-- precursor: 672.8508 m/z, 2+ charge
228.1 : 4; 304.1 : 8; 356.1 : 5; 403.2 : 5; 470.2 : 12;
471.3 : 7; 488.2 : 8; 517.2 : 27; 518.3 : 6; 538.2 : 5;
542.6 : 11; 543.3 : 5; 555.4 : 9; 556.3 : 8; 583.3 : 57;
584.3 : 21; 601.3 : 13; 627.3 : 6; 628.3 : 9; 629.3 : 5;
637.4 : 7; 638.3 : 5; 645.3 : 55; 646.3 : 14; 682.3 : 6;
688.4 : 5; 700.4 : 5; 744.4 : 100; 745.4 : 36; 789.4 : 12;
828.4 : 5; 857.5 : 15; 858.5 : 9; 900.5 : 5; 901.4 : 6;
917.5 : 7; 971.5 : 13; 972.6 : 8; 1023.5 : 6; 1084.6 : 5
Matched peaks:
304.1: y2 +ER
403.2: y3 +V
517.2: y4 +N
645.3: y5 +Q
744.4: y6 +V
857.5: y7 +I
971.5: y8 +N
1084.6: y9 +L
542.6: y9^2+
488.2: b4
601.3: b5 +I
700.4: b6 +V
828.4: b7 +Q
627.3: y5-H2O
628.3: y5-NH3
356.1: b3-H2O
470.2: b4-H2O
583.3: b5-H2O
682.3: b6-H2O
1023.5: b9-H2O
518.3: y4 M+1
646.3: y5 M+1
745.4: y6 M+1
858.5: y7 M+1
972.6: y8 M+1
Candidate peptides:
* EMLNIVQNVER, near certain
Modified residues: none | Elemental formula: C56H97N17O19S | Calculated monoisotopic mass: 1343.6867 Da | Share of listed intensity explained: 80% | Protein match: Cytochrome c oxidase subunit IV (TCDM_05015, V5BF65) | Organism: Trypanosoma cruzi | Neutral mass: 1343.687 Da

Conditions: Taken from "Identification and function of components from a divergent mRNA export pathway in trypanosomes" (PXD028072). Material from Trypanosoma cruzi Dm28c was analysed. Experimental condition: strain: Dm28c; genotype: wild type. The protein sample was treated with trypsin for digestion. Measured on LTQ Orbitrap XL ETD. Expect fragment mass errors of up to 0.5 m/z.